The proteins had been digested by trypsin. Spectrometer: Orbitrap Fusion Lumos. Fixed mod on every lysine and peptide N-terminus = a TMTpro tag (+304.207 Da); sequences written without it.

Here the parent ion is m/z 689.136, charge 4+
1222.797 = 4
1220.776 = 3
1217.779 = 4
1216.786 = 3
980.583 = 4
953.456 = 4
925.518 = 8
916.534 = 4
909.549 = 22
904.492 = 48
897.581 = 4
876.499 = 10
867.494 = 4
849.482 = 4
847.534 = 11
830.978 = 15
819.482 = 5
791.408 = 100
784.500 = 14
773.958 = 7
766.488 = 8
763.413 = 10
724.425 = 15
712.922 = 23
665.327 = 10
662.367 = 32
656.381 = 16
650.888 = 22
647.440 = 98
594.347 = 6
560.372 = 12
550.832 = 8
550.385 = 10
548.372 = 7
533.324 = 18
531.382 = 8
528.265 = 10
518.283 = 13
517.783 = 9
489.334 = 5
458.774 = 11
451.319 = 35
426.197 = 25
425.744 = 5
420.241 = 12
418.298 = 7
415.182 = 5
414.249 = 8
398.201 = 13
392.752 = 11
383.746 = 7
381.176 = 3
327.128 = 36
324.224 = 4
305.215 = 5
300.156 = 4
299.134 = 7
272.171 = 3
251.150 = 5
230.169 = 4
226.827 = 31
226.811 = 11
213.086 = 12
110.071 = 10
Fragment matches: {"451.319": "y1 +K", "550.385": "y2 +V", "647.440": "y3 +P", "324.224": "y3++", "784.500": "y4 +H", "392.752": "y4++", "897.581": "y5 +I", "414.249": "y8+++ +DLD", "656.381": "y9++ +A", "712.922": "y10++ +I", "819.482": "y12++ +NV", "925.518": "y14++ +PD", "420.241": "b1 +D", "533.324": "b2 +L", "662.367": "b3 +E", "791.408": "b4 +E", "904.492": "b5 +I", "766.488": "y4-H2O", "763.413": "a4", "876.499": "a5", "213.086": "int. PD", "251.150": "int. IH", "300.156": "int. IAD", "327.128": "int. PDN", "415.182": "int. ADLD", "426.197": "int. PDNV", "110.071": "immonium H", "305.215": "cleaved tag"}
Sequence: DLEEIPDNVIADLDIHPVK - 0.99
Share of listed intensity explained: 64%; Backbone bonds with an ion: 14 of 18; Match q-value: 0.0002; Stretches of unproven order: P6-D7, N8-V9, D12-D14